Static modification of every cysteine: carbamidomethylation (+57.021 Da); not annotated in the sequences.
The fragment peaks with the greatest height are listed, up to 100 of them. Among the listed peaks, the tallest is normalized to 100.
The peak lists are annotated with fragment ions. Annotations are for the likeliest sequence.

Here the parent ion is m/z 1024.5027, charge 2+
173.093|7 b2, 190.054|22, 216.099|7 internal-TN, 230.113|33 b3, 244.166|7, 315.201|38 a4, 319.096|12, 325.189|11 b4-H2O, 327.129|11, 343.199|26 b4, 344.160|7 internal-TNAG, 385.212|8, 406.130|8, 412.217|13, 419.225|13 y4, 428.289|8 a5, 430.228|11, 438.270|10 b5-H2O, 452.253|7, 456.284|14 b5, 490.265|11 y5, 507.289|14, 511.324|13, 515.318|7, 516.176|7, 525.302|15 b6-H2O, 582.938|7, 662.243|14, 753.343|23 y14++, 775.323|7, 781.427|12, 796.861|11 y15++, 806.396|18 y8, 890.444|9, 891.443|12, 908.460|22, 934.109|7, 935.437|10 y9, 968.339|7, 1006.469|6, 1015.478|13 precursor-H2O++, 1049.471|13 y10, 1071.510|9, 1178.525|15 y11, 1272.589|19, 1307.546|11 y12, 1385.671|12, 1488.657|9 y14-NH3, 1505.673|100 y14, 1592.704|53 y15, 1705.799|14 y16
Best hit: TAGLLSPTEENETTNAGQSK (0.90)
Chemical formula: C83H138N24O36
Monoisotopic mass: 2046.9706 Da
Bond coverage: 12 of 19
Precursor neutral mass: 2046.991 Da
Stretches of unproven order: T1-A2, P7-T8, T13-N15, G17-K20

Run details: Digestion enzyme: trypsin. The peptide ions were fragmented by HCD.